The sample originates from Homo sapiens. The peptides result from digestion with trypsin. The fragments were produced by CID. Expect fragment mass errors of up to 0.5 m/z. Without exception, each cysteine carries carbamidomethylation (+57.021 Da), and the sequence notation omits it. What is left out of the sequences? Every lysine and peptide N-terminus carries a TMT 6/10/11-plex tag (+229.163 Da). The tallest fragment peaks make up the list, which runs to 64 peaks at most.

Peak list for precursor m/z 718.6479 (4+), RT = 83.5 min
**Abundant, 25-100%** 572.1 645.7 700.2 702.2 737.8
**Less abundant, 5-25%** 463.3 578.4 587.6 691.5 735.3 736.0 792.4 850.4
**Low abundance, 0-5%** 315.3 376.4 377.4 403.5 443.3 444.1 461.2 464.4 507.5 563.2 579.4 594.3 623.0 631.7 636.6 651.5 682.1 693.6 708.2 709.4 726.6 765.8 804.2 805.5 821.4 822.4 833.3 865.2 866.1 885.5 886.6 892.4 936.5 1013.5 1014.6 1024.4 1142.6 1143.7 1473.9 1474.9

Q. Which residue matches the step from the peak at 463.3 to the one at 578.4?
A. Peak-to-peak difference 115.1; matches aspartate (D), residue mass 115.0.

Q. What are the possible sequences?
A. VQEIWQEFLAPGAPSAINLDSK (confidence 99%)

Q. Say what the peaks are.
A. y1 at 376.4 | y2 at 463.3 | y3 at 578.4 | y4 at 691.5 | y5 at 805.5 | y9^2 at 587.6 | y10^2 at 623.0 | y11^2 at 651.5 | y12^2 at 700.2 | y13^2 at 735.3 | b5 at 885.5 | b7 at 1142.6 | b7^2 at 572.1 | b8^2 at 645.7 | b9^2 at 702.2 | y1 M+1 at 377.4 | y2 M+1 at 464.4 | y3 M+1 at 579.4 | b5 M+1 at 886.6

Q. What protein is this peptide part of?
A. Regulator of G-protein signaling 7 (RGS7, P49802), residues 381 to 402.

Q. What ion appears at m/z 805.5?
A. m/z 805.5 corresponds to y5, i.e. the last 5 residues (NLDSK), charge 1+.

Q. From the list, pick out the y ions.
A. y1, y2, y3, y4, y5, y9, y10, y11, y12 and y13.